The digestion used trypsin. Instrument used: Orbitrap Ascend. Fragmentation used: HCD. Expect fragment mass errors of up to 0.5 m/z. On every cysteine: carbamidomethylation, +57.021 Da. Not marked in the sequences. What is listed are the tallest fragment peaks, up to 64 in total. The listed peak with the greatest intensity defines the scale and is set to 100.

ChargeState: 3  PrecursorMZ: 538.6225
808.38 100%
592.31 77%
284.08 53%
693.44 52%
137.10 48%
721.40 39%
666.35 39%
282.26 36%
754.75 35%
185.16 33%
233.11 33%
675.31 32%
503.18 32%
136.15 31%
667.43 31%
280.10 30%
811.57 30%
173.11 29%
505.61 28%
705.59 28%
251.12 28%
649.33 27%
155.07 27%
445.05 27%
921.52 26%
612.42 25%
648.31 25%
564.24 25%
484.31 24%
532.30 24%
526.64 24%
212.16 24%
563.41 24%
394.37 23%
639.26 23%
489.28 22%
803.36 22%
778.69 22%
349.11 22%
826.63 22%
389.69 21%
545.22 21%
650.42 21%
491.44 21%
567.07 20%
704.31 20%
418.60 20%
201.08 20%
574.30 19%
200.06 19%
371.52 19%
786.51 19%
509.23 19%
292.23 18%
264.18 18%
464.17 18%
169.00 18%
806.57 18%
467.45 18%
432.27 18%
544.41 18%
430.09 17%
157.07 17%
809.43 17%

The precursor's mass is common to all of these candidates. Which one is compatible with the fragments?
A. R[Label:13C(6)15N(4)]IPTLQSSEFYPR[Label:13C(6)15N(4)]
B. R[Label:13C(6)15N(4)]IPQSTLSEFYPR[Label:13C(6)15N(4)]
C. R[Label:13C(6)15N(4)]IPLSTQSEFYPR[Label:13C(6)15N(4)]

B: R[Label:13C(6)15N(4)]IPQSTLSEFYPR[Label:13C(6)15N(4)].

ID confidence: firm
Peak labels: 136.15: imm(Y); 185.16: y1; 264.18: y2-18; 280.10: b2; 282.26: y2; 574.30: y4-18 or b5-18; 592.31: y4; 693.44: b6; 721.40: y5; 806.57: b7; 808.38: y6; 809.43: y6 13C; 921.52: y7